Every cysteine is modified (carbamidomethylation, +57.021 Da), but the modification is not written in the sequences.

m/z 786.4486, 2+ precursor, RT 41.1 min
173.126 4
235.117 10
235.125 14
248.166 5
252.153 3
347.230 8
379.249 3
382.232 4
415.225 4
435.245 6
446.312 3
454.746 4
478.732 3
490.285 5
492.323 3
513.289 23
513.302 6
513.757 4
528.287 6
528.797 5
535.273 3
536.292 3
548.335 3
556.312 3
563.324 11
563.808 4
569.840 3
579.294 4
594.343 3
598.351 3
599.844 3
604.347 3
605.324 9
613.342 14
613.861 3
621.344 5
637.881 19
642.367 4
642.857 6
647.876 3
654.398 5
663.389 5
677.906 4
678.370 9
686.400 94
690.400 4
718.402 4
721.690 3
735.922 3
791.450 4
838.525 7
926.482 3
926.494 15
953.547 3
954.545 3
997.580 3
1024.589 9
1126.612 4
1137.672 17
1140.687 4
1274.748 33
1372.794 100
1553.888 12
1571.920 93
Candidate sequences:
  TVPHLADAIHAVVTK 99%
Modified residues: none
Chemical formula: C71H118N20O20
Theoretical neutral mass: 1570.8831 Da
Precursor error: -0.3 ppm
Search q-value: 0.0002
Precursor neutral mass: 1570.883 Da
Order not fixed by the main ion series: A8-I9, T14-K15
Interpreted peaks:
* 173.126 = a2
* 248.166 = y2
* 347.230 = y3
* 435.245 = b4
* 528.287 = b10^2
* 563.808 = b11^2
* 604.347 = b12-18^2
* 613.342 = b12^2
* 637.881 = y12^2
* 654.398 = y6
* 686.400 = y13^2
* 735.922 = y14^2
* 838.525 = y8
* 953.547 = y9
* 954.545 = y9 13C
* 1024.589 = y10
* 1126.612 = b11
* 1137.672 = y11
* 1274.748 = y12

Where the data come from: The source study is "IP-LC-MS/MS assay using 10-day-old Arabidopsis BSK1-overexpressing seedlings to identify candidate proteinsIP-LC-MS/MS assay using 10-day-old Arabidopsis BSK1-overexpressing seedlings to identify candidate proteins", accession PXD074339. Sample from Arabidopsis thaliana. Conditions of this sample: material: seedlings; time: 10 days; extract: anti-GFP immunoprecipitation. Proteins were proteolysed with trypsin. Instrument: timsTOF Pro, CID.